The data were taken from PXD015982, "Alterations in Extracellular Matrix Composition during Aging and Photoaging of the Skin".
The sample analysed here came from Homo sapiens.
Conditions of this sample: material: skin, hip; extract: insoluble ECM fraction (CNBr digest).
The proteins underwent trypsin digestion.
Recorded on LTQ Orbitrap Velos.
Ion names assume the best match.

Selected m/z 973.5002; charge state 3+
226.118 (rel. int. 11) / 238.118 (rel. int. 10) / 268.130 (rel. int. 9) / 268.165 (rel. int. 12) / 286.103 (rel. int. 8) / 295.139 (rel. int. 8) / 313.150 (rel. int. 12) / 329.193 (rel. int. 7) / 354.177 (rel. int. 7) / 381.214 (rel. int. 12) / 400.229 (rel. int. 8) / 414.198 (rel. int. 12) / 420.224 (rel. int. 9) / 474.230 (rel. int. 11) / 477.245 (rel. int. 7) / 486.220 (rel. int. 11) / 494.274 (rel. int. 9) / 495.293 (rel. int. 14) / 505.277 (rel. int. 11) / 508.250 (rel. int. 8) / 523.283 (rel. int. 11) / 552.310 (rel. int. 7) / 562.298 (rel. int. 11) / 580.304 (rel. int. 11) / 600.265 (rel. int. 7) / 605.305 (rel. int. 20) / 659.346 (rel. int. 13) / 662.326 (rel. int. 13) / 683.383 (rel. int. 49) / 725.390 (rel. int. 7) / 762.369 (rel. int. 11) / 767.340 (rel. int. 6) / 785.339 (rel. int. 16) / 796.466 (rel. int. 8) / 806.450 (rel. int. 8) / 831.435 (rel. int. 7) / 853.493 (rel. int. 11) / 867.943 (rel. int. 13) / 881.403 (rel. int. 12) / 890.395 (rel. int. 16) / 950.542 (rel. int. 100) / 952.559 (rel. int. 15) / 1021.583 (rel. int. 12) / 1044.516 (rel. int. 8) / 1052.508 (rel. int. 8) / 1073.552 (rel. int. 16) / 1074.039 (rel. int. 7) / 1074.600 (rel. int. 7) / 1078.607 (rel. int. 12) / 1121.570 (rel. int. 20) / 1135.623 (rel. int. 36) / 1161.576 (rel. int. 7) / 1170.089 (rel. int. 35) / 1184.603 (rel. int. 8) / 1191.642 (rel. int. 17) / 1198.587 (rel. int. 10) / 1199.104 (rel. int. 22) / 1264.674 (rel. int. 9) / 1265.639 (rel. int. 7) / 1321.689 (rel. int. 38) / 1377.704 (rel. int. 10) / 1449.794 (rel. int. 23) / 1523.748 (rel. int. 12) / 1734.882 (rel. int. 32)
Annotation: 329.193 y3, 400.229 y4, 683.383 y7, 796.466 y8, 853.493 y9, 950.542 y10, 1021.583 y11, 1078.607 y12, 1135.623 y13, 1264.674 y14, 1321.689 y15, 1449.794 y16, 725.390 y16++, 1734.882 y19, 867.943 y19++, 1044.516 y23++, 1121.570 y25++, 1170.089 y26++, 1198.587 y27++, 313.150 b4, 523.283 b6, 580.304 b7, 831.435 b10, 1184.603 b14, 1161.576 y26-NH3++, 238.118 b3-H2O, 295.139 b4-H2O, 505.277 b6-H2O, 562.298 b7-H2O, 659.346 b8-H2O, 495.293 a6, 552.310 a7, 226.118 internal-GPA, 268.165 internal-GPI, 286.103 internal-P[Oxidation]GD, 354.177 internal-PAGQ, 381.214 internal-PGLP[Oxidation], 414.198 internal-P[Oxidation]GDK, 420.224 internal-PPGPA, 477.245 internal-PPGPAG, 508.250 internal-PGPAGQ, 600.265 internal-P[Oxidation]GDKGE
Assignment: GPTGPIGPPGPAGQP[Oxidation]GDKGEGGAPGLP[Oxidation]GIAGPR 70%
Precursor neutral mass: 2917.479 Da